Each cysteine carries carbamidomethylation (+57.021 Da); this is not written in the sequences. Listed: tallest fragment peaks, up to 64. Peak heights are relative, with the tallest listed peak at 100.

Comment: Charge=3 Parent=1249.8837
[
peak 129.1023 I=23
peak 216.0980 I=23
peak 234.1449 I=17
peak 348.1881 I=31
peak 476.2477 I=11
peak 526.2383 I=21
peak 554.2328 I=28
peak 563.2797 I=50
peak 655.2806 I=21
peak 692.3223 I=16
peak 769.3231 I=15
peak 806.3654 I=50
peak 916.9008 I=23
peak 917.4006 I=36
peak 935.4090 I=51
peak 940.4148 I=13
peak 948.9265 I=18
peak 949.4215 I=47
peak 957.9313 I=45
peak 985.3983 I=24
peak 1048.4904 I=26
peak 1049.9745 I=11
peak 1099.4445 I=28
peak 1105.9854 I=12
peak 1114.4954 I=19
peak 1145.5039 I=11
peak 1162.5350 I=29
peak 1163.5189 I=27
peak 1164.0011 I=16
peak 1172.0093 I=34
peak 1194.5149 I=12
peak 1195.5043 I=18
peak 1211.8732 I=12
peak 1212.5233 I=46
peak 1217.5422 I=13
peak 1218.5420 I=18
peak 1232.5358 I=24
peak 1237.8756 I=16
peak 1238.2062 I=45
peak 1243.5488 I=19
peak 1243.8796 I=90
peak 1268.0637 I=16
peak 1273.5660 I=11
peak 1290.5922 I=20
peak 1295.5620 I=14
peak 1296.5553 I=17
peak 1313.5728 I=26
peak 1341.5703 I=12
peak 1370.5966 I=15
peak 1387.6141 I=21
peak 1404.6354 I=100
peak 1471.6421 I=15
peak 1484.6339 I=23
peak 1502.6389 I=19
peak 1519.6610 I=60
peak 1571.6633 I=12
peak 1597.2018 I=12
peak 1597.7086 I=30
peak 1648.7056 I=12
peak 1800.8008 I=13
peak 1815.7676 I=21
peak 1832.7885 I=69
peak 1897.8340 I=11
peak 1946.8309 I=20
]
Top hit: NTSNHTNSENLTGNSTKNPSEN[+0.9840]NQNLENESQNSK picked at isotope +1
Confidence: 0.90
Alternative assignments: NTSNHTNSENLTGNSTKNPSENN[+0.9840]QNLENESQNSK picked at isotope +1, 0.05
Modifications: deamidation on N22
Formula: C145H232N50O67
Calculated mass: 3745.6284 Da
Matched intensity: 90%
Order not shown by the fragments: N1-T2, S3-H5, S8-E9, T16-K17, P19-S20, S33-K34
What each peak is, assuming the first:
| m/z | ion |
|---|---|
| 1404.64 | y12 |
| 1243.88 | precursor-NH3³⁺ |
| 1832.79 | y16 |
| 1519.66 | y13 |
| 935.41 | y8 |
| 563.28 | y5 |
| 806.37 | y7 |
| 949.42 | b18-NH3²⁺ |
| 1212.52 | b11 |
| 957.93 | b18²⁺ |
| 917.40 | y8-H2O |
| 1172.01 | b22²⁺ |
| 348.19 | y3 |
| 1597.71 | y29²⁺ M+1 |
| 1162.54 | y10 |
| 1099.44 | b10 |
| 554.23 | b5 |
| 1163.52 | y10 M+1 |
| 1048.49 | y9 |
| 1313.57 | b12 |
| 985.40 | b9 |
| 129.10 | y1-H2O |
| 216.10 | b2 |
| 1484.63 | b14 |
| 916.90 | y16²⁺ |
| 655.28 | b6 |
| 1387.61 | y12-NH3 |
| 526.24 | a5 |
| 1815.77 | y16-NH3 |
| 1946.83 | y17 |
| 1290.59 | y11 |
| 1243.55 | precursor-H2O³⁺ |
| 1114.50 | b21²⁺ |
| 1502.64 | y13-NH3 |
| 1195.50 | b11-NH3 |
| 948.93 | b18-H2O²⁺ |
| 1296.56 | b12-NH3 |
| 234.14 | y2 |
| 692.32 | y6 |
| 1268.06 | y23²⁺ |
| 769.32 | b7 |
| 1370.60 | b13 |
| 1295.56 | b12-H2O |
| 1800.80 | b17 |
| 1217.54 | y22²⁺ |
| 1341.57 | b25-NH3²⁺ |
| 1105.99 | b21-NH3²⁺ |
| 1571.66 | b15 |
| 1597.20 | y29²⁺ |
| 1648.71 | y14 |
| 1194.51 | b11-H2O |
| 1049.97 | b20²⁺ |
| 476.25 | y4 |
| 1273.57 | y11-NH3 |
| 1145.50 | y10-NH3 |
| 1897.83 | b18-NH3 |

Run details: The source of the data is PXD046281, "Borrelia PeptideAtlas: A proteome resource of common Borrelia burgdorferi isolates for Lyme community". Species sampled: Borreliella burgdorferi. Sample conditions: run type: fraction series; strain: B31-5A4; extract: total proteome, high pH reversed-phase fractionation; fraction: fraction 7.